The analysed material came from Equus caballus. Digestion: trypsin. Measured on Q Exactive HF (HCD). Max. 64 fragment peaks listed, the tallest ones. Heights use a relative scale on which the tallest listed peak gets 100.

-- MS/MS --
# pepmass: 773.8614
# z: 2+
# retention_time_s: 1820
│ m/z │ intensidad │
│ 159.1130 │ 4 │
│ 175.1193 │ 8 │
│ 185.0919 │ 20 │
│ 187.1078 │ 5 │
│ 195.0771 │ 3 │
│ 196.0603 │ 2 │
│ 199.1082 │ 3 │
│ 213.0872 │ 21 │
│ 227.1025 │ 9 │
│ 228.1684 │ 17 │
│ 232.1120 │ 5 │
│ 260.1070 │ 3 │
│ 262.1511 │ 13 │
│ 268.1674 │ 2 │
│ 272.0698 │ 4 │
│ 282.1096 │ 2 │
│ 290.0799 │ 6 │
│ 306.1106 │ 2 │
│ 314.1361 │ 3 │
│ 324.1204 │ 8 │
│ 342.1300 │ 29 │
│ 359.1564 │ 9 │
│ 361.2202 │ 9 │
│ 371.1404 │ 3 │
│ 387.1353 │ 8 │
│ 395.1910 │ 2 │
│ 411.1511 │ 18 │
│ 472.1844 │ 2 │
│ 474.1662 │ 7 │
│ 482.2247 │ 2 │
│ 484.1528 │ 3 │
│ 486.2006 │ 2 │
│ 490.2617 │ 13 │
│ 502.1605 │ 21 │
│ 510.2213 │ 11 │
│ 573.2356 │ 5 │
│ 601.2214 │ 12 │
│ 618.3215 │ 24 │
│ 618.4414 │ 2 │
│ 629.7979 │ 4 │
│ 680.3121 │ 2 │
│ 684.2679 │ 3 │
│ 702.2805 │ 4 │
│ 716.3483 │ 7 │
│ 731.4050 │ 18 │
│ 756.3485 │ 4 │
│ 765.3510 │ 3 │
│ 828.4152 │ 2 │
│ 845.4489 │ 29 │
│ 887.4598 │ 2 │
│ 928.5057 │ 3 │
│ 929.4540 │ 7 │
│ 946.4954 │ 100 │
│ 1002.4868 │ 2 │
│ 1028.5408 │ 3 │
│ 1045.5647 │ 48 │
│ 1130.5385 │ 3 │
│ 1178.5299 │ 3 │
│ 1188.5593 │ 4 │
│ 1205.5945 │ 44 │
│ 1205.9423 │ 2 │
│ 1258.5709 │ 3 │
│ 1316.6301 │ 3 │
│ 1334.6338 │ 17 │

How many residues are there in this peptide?
13 amino acid residues.

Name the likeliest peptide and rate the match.
DPEC(cam)VTNLQEVSR
Assignment confidence: secure, 99%

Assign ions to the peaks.
ion	m/z
y1	175.1193
y2	262.1511
y3	361.2202
y4	490.2617
y5	618.3215
y6	731.4050
y7	845.4489
y8	946.4954
y9	1045.5647
y10	1205.5945
y11	1334.6338
y12^2	716.3483
b2	213.0872
b3	342.1300
b4	502.1605
b6	702.2805
y7-NH3	828.4152
y9-NH3	1028.5408
y10-NH3	1188.5593
y11-H2O	1316.6301
b2-H2O	195.0771
b3-H2O	324.1204
b4-H2O	484.1528
b6-H2O	684.2679
a2	185.0919
a3	314.1361
a4	474.1662
precursor-NH3^2	765.3510
internal-VS-CO	159.1130
internal-VS	187.1078
internal-PE-CO	199.1082
internal-PE	227.1025
internal-C(cam)V-CO	232.1120
internal-C(cam)V	260.1070
internal-EC(cam)-H2O	272.0698
internal-EC(cam)	290.0799
internal-PEC(cam)	387.1353
internal-PEC(cam)V	486.2006